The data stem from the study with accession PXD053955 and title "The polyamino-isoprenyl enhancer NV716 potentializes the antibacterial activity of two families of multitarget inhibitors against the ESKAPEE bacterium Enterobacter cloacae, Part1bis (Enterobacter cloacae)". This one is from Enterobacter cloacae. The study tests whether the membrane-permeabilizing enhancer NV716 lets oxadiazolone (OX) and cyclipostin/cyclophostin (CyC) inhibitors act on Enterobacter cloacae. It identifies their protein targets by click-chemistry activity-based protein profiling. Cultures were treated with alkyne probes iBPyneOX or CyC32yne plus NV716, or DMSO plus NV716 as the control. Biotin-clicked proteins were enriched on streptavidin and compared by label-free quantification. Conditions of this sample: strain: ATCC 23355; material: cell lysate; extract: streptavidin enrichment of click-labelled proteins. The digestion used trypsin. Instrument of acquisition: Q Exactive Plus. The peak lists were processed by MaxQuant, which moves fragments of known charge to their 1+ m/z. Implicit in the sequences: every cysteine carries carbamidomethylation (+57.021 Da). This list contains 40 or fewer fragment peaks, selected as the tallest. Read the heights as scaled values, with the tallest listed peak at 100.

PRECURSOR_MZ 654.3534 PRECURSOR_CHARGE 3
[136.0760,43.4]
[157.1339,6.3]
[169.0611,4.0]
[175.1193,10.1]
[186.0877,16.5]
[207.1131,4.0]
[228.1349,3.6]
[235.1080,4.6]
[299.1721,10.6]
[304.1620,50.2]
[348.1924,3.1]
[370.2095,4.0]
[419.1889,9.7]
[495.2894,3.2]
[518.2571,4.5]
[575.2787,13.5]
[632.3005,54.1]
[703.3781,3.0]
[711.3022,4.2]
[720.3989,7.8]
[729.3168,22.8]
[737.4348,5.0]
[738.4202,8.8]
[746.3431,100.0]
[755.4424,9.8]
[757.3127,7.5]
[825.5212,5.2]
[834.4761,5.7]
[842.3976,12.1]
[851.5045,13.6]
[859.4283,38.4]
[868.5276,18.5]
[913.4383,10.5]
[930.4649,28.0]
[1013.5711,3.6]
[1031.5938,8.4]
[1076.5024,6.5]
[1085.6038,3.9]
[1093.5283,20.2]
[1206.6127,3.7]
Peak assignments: [(175.1193, "y1"), (304.1620, "y2"), (419.1889, "y3"), (518.2571, "y4"), (575.2787, "y5"), (632.3005, "y6"), (746.3431, "y7"), (859.4283, "y8"), (930.4649, "y9"), (1093.5283, "y10"), (1206.6127, "y11"), (186.0877, "b2"), (299.1721, "b3"), (370.2095, "b4"), (755.4424, "b7"), (868.5276, "b8"), (1031.5938, "b9"), (729.3168, "y7-NH3"), (842.3976, "y8-NH3"), (913.4383, "y9-NH3"), (1076.5024, "y10-NH3"), (169.0611, "b2-NH3"), (737.4348, "b7-H2O"), (738.4202, "b7-NH3"), (851.5045, "b8-NH3"), (1013.5711, "b9-H2O"), (1085.6038, "b10-NH3"), (207.1131, "int YA-CO"), (228.1349, "int NL"), (235.1080, "int YA"), (348.1924, "int LYA"), (136.0760, "Imm-Y")]
Top hit: ANLAK[Carbamyl]TLLYAINGGVDER
Confidence: probable
Alternative assignments: none
Formula: C85H141N25O28 | Intensity explained: 93% | Bond coverage: 14 of 17 | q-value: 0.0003 | Source protein: Formate acetyltransferase (pflB, A0A7H8UCN3) | Stretches of unproven order: A1-N2, K5-L7